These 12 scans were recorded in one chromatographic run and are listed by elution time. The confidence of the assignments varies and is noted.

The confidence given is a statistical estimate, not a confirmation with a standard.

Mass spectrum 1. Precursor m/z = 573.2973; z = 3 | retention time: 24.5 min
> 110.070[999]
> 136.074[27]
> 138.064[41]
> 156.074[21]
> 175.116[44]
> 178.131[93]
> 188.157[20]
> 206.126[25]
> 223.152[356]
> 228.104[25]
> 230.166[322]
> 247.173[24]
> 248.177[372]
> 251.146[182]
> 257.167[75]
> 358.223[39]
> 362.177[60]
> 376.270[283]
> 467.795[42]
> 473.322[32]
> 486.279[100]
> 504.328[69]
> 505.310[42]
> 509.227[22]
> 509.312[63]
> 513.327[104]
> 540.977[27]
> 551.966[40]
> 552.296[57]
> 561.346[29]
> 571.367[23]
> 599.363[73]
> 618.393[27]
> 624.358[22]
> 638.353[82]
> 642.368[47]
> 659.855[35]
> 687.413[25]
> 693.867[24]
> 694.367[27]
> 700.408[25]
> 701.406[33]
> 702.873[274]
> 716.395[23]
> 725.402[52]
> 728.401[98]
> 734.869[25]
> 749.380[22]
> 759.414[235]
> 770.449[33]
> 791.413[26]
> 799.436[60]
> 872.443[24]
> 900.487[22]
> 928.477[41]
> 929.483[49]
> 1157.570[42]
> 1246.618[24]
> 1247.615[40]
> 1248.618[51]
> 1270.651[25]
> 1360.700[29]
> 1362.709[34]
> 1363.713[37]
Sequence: [TMT6plex]-QQLEAEM[Oxidation]EHK[TMT6plex] as its M+1 isotope [high]
Protein: Calmodulin-regulated spectrin-associated protein 2 (Camsap2, Q8C1B1)
Protein's organism: Mus musculus
Assigned peaks: {"110.070": "immonium H", "230.166": "intact tag", "257.167": "y2 2+", "358.223": "b1", "376.270": "y1", "486.279": "b2", "513.327": "y2", "571.367": "a3", "599.363": "b3", "624.358": "y3-H2O", "642.368": "y3", "700.408": "a4", "701.406": "a4 iso1", "725.402": "y4-CH4SO", "728.401": "b4", "799.436": "b5", "900.487": "a6", "928.477": "b6", "929.483": "b6 iso1"}

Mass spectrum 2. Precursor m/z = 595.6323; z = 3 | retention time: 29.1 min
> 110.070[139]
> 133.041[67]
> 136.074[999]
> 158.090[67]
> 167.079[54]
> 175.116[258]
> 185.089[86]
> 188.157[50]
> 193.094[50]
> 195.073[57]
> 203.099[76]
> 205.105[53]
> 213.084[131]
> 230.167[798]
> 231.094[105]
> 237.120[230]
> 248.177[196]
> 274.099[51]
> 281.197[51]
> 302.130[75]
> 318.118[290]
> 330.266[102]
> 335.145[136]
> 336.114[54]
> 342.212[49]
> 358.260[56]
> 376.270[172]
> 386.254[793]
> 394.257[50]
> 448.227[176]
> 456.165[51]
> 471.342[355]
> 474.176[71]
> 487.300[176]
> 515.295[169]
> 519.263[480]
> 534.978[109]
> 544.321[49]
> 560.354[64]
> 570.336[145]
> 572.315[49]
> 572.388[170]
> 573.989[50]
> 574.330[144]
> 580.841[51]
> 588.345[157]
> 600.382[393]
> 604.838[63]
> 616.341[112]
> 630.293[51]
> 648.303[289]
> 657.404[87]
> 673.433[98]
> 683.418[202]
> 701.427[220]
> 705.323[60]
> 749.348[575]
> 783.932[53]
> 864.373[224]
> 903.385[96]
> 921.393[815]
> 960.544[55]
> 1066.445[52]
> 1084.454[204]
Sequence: IK[TMT6plex]ETYGDTEAIC[Carbamidomethyl]R [high]
Error: -12.7 ppm
Protein: Plasma membrane calcium-transporting ATPase 2 (Atp2b2, Q9R0K7)
Protein's organism: Mus musculus
Assigned peaks: {"133.041": "immonium C(cam)", "136.074": "immonium Y", "158.090": "y1-NH3", "175.116": "y1", "203.099": "int. ET-CO", "213.084": "int. ET-H2O", "230.167": "intact tag", "231.094": "int. ET", "274.099": "int. GDT", "302.130": "int. TEA", "318.118": "y2-NH3", "335.145": "y2", "336.114": "int. YGD", "342.212": "b4-H2O 2+", "448.227": "y3", "471.342": "b2", "487.300": "int. K[TMT6plex]E", "519.263": "y4", "570.336": "int. K[TMT6plex]ET-H2O", "572.388": "a3", "588.345": "int. K[TMT6plex]ET", "600.382": "b3", "630.293": "y5-H2O", "648.303": "y5", "673.433": "a4", "683.418": "b4-H2O", "701.427": "b4", "749.348": "y6", "864.373": "y7", "903.385": "y8-H2O", "921.393": "y8", "1066.445": "y9-H2O", "1084.454": "y9"}

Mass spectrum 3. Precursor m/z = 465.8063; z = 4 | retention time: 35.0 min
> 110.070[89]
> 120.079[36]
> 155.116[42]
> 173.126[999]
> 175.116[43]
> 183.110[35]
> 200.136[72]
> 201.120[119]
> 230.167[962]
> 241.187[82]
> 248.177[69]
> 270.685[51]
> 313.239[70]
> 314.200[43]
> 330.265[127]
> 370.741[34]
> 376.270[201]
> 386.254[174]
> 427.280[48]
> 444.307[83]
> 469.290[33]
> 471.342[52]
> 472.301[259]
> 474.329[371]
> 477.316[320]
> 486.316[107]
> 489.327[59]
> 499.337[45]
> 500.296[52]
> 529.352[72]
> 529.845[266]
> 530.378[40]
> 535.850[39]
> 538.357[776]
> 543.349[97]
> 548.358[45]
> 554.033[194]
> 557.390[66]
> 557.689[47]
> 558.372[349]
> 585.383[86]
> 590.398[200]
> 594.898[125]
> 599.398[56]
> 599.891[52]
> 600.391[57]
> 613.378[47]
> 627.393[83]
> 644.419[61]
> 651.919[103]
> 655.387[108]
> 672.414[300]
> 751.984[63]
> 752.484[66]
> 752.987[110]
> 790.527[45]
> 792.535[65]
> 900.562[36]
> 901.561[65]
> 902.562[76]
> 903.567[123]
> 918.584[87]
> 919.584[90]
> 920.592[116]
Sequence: SIK[TMT6plex]NIQK[TMT6plex]ITK[TMT6plex] [high]
Error: -11.6 ppm
Protein: ATP synthase F(1) complex subunit gamma, mitochondrial (Atp5f1c, Q91VR2)
Protein's organism: Mus musculus
Assigned peaks: {"173.126": "a2", "183.110": "b2-H2O", "201.120": "b2", "230.167": "intact tag", "270.685": "b3-H2O 2+", "376.270": "y1", "444.307": "int. K[TMT6plex]N-CO", "471.342": "int. IK[TMT6plex]", "472.301": "int. K[TMT6plex]N", "474.329": "y4 2+", "477.316": "y2", "486.316": "int. QK[TMT6plex]", "529.352": "y5-H2O 2+", "529.845": "y5-NH3 2+", "530.378": "a3", "538.357": "y5 2+", "554.033": "y8 3+", "558.372": "b3", "585.383": "int. IK[TMT6plex]N", "590.398": "y3", "594.898": "y6 2+", "599.398": "int. IQK[TMT6plex]", "627.393": "b7-NH3 2+", "644.419": "a4", "651.919": "y7 2+", "655.387": "b4-NH3", "672.414": "b4"}

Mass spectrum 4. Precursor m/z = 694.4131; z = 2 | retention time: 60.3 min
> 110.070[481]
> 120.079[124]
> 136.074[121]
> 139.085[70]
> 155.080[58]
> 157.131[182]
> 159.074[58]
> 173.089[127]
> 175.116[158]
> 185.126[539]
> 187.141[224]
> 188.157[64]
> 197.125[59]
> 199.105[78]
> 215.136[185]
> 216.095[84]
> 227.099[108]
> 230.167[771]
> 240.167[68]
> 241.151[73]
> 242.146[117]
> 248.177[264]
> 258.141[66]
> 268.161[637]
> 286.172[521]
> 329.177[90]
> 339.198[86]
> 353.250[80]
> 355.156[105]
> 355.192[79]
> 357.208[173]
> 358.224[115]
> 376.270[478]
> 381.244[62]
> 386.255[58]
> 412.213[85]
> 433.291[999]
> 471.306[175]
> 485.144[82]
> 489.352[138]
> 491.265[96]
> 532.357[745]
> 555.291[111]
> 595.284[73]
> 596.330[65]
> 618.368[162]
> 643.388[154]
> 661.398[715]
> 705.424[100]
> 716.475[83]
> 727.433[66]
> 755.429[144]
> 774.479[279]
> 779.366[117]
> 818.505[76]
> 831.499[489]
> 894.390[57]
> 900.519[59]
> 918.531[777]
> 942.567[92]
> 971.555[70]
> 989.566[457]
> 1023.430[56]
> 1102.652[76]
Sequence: IATLASGLEVGK[TMT6plex] [high]
Error: -12.1 ppm
Protein: Sodium/potassium-transporting ATPase subunit alpha-3 (Atp1a3, Q6PIC6)
Protein's organism: Mus musculus
Assigned peaks: {"155.080": "int. AT-H2O", "157.131": "a2", "159.074": "int. AS", "173.089": "int. AT", "185.126": "b2", "187.141": "int. TL-CO", "197.125": "int. TL-H2O", "215.136": "int. TL", "216.095": "int. ASG", "230.167": "intact tag", "258.141": "int. SGL", "268.161": "b3-H2O", "286.172": "b3", "329.177": "int. LASG", "357.208": "int. ATLA", "376.270": "y1", "381.244": "b4-H2O", "433.291": "y2", "532.357": "y3", "596.330": "b7-H2O", "643.388": "y4-H2O", "661.398": "y4", "774.479": "y5", "831.499": "y6", "900.519": "y7-H2O", "918.531": "y7", "971.555": "y8-H2O", "989.566": "y8", "1102.652": "y9"}

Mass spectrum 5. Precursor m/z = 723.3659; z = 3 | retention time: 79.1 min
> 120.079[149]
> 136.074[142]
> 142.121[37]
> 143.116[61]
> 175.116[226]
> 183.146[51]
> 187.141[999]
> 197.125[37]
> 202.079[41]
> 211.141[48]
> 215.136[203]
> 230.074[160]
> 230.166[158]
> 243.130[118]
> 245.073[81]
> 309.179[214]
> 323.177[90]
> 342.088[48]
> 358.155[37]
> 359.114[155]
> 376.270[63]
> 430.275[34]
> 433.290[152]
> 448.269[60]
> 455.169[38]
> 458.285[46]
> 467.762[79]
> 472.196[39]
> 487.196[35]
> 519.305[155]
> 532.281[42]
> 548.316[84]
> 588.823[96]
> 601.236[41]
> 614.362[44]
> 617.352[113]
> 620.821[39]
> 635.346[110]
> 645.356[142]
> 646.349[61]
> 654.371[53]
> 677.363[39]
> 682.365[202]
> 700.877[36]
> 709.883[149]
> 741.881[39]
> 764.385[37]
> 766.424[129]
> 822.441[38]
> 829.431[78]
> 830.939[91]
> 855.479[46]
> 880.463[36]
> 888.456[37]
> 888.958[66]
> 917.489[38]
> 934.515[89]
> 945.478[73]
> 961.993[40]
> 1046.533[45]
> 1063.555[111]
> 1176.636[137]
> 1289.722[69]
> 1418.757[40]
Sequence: TLNDELEIIEGM[Oxidation]K[TMT6plex]FDR [medium]
Assigned peaks: {"120.079": "immonium F", "175.116": "y1", "187.141": "a2", "197.125": "b2-H2O", "215.136": "b2", "230.166": "intact tag", "358.155": "int. DEL", "359.114": "int. NDE", "472.196": "int. LNDE", "487.196": "int. DELE", "588.823": "y8-CH4SO 2+", "620.821": "y8 2+", "677.363": "y9 2+", "709.883": "y10-CH4SO 2+", "741.881": "y10 2+", "934.515": "y6-CH4SO", "1063.555": "y7-CH4SO", "1176.636": "y8-CH4SO", "1289.722": "y9-CH4SO", "1418.757": "y10-CH4SO"}

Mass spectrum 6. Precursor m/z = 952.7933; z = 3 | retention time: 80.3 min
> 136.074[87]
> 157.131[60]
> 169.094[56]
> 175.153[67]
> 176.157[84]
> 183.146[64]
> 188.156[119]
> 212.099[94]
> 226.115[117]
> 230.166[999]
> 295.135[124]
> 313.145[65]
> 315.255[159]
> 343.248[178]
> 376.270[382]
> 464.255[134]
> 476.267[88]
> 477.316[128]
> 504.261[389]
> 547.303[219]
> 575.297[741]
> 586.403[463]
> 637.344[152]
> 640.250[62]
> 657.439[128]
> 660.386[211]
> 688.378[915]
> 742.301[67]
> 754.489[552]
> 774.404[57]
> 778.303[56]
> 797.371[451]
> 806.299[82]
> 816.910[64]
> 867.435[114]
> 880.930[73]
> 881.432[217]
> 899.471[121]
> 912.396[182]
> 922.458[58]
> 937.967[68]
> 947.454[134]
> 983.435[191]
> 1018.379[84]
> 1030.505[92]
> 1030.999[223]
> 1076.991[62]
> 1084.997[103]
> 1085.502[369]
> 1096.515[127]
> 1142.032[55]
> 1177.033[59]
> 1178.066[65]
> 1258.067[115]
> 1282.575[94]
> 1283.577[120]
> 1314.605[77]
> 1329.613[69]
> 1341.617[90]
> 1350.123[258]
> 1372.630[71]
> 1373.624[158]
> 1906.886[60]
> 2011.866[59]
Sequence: no peptide assigned

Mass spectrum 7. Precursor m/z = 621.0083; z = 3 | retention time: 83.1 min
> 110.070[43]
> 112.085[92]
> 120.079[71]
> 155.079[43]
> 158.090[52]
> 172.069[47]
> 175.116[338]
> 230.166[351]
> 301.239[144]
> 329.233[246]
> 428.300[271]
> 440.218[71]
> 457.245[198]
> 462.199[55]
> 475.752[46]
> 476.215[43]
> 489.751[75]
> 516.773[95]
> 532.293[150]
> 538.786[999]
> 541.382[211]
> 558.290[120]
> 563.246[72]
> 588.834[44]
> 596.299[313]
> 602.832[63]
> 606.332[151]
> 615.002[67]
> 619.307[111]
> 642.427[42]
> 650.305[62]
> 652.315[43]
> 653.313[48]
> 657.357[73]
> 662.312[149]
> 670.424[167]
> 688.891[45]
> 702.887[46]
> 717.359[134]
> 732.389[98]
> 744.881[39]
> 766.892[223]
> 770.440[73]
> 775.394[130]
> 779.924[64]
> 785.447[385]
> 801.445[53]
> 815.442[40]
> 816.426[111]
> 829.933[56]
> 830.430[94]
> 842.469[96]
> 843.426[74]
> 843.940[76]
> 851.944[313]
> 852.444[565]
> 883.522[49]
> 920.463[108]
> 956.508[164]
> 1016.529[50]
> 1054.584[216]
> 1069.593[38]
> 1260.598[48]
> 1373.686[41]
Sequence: unassigned

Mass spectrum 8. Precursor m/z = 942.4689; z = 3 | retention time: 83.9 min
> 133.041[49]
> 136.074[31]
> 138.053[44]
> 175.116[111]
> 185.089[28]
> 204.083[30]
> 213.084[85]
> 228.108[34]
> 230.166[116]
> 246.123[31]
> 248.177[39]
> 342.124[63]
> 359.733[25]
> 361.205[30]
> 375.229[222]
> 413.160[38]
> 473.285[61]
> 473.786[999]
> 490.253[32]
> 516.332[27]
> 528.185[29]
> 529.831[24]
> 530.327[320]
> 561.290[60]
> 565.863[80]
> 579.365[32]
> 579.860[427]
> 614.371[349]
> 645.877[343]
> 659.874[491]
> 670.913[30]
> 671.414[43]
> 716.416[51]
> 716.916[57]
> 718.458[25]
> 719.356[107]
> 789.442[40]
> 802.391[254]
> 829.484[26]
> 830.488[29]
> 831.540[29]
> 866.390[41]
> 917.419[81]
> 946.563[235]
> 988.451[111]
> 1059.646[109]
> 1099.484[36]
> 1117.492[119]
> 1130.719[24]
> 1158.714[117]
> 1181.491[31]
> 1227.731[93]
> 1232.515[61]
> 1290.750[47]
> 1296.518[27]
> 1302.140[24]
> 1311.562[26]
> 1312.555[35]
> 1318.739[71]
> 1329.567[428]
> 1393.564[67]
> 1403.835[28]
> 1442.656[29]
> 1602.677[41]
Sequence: [TMT6plex]-MK[TMT6plex]LDIVC[Carbamidomethyl]IPDEADM[Oxidation]GTADSLR as its M+1 isotope [high]
Protein: Translation initiation factor eIF2B subunit gamma (Eif2b3, B1AUN2)
Protein's organism: Mus musculus
Assigned peaks: {"133.041": "immonium C(cam)", "175.116": "y1", "185.089": "int. PD-CO", "213.084": "int. PD", "230.166": "intact tag", "342.124": "int. PDE", "359.733": "b2 2+", "361.205": "b1", "375.229": "y3", "413.160": "int. PDEA", "473.786": "b4 2+", "490.253": "y4", "528.185": "int. PDEAD", "530.327": "b5 2+", "561.290": "y5", "579.860": "b6 2+", "659.874": "b7 2+", "716.416": "b8 2+", "716.916": "b8 2+ iso1", "718.458": "b2", "719.356": "y7", "802.391": "y8-CH4SO", "831.540": "b3", "866.390": "y8", "917.419": "y9-CH4SO", "946.563": "b4", "988.451": "y10-CH4SO", "1059.646": "b5", "1117.492": "y11-CH4SO", "1130.719": "a6", "1158.714": "b6", "1181.491": "y11", "1232.515": "y12-CH4SO", "1290.750": "a7", "1296.518": "y12", "1318.739": "b7", "1329.567": "y13-CH4SO", "1393.564": "y13", "1442.656": "y14-CH4SO", "1602.677": "y15-CH4SO"}

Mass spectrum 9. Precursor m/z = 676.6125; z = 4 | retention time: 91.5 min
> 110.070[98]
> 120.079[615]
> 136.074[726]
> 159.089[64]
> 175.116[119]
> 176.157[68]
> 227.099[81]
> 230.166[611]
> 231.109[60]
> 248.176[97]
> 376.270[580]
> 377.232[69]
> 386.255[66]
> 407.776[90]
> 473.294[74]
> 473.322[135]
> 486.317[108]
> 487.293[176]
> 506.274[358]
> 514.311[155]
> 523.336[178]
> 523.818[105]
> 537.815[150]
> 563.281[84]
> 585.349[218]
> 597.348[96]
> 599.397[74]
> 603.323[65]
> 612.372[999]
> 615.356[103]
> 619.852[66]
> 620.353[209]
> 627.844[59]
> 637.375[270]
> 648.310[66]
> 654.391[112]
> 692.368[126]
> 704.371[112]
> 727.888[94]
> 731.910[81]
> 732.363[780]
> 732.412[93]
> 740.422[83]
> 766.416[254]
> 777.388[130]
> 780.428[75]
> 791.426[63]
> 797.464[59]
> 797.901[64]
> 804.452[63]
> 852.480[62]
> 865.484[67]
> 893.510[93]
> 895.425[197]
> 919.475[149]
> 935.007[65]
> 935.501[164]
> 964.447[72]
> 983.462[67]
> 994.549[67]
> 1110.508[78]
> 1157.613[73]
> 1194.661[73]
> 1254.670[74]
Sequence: [TMT6plex]-FEPEYSQIK[TMT6plex]QEVENFK[TMT6plex] as its M+1 isotope [high]
Protein: La-related protein 1 (Larp1, Q6ZQ58)
Protein's organism: Mus musculus
Assigned peaks: {"120.079": "immonium F", "136.074": "immonium Y", "227.099": "int. EP", "230.166": "intact tag", "376.270": "y1", "377.232": "b1", "486.317": "int. K[TMT6plex]Q", "506.274": "b2", "523.336": "y2", "597.348": "int. K[TMT6plex]QE-H2O", "599.397": "int. QIK[TMT6plex]", "603.323": "b3", "615.356": "int. K[TMT6plex]QE", "620.353": "y3-NH3", "637.375": "y3", "704.371": "a4", "731.910": "y8-NH3 2+", "732.363": "b4", "732.412": "y8-NH3 2+ iso1", "740.422": "y8 2+", "766.416": "y4", "852.480": "y10-NH3 2+", "865.484": "y5", "895.425": "b5", "919.475": "b11 2+", "964.447": "b6-H2O", "1110.508": "b7"}

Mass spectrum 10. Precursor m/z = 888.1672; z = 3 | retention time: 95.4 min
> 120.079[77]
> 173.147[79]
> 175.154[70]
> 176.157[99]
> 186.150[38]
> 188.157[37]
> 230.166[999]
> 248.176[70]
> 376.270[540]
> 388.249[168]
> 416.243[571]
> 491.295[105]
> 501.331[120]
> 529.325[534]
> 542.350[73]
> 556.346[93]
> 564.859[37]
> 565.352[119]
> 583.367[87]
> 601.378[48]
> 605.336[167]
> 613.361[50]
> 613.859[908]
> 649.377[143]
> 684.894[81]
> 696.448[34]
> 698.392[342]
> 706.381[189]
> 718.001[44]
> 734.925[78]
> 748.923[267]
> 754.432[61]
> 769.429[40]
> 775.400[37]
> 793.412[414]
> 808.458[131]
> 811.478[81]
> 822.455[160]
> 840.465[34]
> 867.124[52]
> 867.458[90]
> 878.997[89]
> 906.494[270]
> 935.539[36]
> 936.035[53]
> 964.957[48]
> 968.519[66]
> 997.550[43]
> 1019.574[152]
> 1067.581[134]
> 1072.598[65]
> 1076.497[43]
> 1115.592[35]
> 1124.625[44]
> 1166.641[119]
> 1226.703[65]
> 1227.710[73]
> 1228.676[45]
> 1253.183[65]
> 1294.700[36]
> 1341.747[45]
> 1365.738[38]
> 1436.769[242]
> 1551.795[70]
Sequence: [TMT6plex]-WLPQK[TMT6plex]N[Deamidated]AAQFLLSTNDK[TMT6plex] [high]
Error: -11.3 ppm
Protein: Serine/threonine-protein phosphatase 2A 55 kDa regulatory subunit B alpha isoform (Ppp2r2a, Q6P1F6)
Protein's organism: Mus musculus
Assigned peaks: {"120.079": "immonium F", "230.166": "intact tag", "376.270": "y1", "388.249": "a1", "416.243": "b1", "491.295": "y2", "501.331": "a2", "529.325": "b2", "556.346": "b5 2+", "583.367": "int. PQK[TMT6plex]", "605.336": "y3", "613.859": "b6 2+", "649.377": "b7 2+", "684.894": "b8 2+", "696.448": "int. LPQK[TMT6plex]", "698.392": "int. PQK[TMT6plex]N[Deamidated]", "706.381": "y4", "748.923": "b9 2+", "754.432": "b4", "769.429": "int. PQK[TMT6plex]N[Deamidated]A", "775.400": "y5-H2O", "793.412": "y5", "822.455": "b10 2+", "840.465": "int. PQK[TMT6plex]N[Deamidated]AA", "878.997": "b11 2+", "906.494": "y6", "935.539": "b12 2+", "936.035": "b12 2+ iso1", "1019.574": "y7", "1067.581": "y15 2+", "1166.641": "y8", "1226.703": "b6", "1227.710": "b6 iso1", "1294.700": "y9", "1365.738": "y10", "1436.769": "y11", "1551.795": "y12"}

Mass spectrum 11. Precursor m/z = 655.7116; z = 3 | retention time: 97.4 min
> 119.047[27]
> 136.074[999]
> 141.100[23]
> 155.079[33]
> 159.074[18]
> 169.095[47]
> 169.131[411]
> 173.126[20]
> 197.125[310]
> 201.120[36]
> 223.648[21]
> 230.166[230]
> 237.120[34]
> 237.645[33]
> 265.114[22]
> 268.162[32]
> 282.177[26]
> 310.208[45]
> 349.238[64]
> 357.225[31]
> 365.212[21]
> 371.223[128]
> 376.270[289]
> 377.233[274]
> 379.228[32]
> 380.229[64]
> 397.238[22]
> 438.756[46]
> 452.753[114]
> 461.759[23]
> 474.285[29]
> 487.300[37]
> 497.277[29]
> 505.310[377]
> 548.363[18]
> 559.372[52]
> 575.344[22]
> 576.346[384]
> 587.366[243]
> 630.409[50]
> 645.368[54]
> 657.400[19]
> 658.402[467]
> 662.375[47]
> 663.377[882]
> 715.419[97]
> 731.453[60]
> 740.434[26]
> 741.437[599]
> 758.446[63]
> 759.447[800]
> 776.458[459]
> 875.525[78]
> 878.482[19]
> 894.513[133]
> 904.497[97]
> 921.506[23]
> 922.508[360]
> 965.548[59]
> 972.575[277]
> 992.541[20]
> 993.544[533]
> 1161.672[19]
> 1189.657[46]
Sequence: [TMT6plex]-FPLATYAPVISAEK[TMT6plex] [high]
Error: -13.2 ppm
Assigned peaks: {"136.074": "immonium Y", "141.100": "int. AP-CO", "159.074": "int. SA", "169.095": "int. AP", "169.131": "int. PV-CO", "173.126": "int. IS-CO", "197.125": "int. PV", "201.120": "int. IS", "230.166": "intact tag", "237.120": "int. TY-CO", "265.114": "int. TY", "268.162": "int. APV", "282.177": "int. PLA", "310.208": "int. PVI", "349.238": "a1", "371.223": "int. VISA", "376.270": "y1", "377.233": "b1", "397.238": "int. PVIS", "474.285": "b2", "487.300": "y2-H2O", "505.310": "y2", "559.372": "a3", "576.346": "y3", "587.366": "b3", "630.409": "a4", "645.368": "y4-H2O", "658.402": "b4", "663.377": "y4", "731.453": "a5", "741.437": "b5-H2O", "758.446": "y5-H2O", "759.447": "b5", "776.458": "y5", "875.525": "y6", "894.513": "a6", "904.497": "b6-H2O", "922.508": "b6", "965.548": "a7", "972.575": "y7", "993.544": "b7", "1189.657": "y9-NH3"}

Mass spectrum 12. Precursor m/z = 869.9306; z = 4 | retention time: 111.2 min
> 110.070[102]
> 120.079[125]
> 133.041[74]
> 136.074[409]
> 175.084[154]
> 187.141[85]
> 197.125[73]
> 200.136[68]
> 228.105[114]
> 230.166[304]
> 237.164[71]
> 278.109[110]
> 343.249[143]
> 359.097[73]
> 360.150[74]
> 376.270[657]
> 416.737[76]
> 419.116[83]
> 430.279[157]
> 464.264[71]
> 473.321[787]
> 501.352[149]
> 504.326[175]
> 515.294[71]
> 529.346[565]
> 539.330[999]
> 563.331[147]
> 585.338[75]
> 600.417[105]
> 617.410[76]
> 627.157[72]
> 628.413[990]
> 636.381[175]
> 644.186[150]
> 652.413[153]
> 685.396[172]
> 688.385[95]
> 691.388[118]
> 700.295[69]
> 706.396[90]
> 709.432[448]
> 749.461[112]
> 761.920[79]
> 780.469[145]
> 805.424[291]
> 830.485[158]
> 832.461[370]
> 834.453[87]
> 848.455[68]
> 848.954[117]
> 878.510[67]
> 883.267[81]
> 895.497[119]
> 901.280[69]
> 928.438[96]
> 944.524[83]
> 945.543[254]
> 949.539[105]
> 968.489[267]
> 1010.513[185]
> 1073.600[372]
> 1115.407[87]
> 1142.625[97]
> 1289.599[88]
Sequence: [TMT6plex]-ISVVW[Oxidation]NDDDSSTLTIYNANIDDAGIYK[TMT6plex] [fairly high]
Error: -13.4 ppm
Protein: Neural cell adhesion molecule 1 (Ncam1, P13595)
Protein's organism: Mus musculus
Assigned peaks: {"136.074": "immonium Y", "230.166": "intact tag", "278.109": "int. YN", "343.249": "b1", "376.270": "y1", "430.279": "b2", "501.352": "a3", "529.346": "b3", "539.330": "y2", "600.417": "a4", "628.413": "b4", "652.413": "y3", "709.432": "y4", "780.469": "y5", "830.485": "b5", "895.497": "y6", "944.524": "b6", "1010.513": "y7", "1289.599": "b9"}

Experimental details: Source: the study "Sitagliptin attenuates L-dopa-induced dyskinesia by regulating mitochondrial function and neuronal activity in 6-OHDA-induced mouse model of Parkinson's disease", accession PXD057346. The sample under study is from Mus musculus. Conditions of this sample: run type: fraction series; material: striatum; mixed conditions: vehicle + L-dopa and sitagliptin + L-dopa; fraction: fraction 01. The proteins had been digested by trypsin. Recorded with HCD fragmentation (instrument: Orbitrap Exploris 240).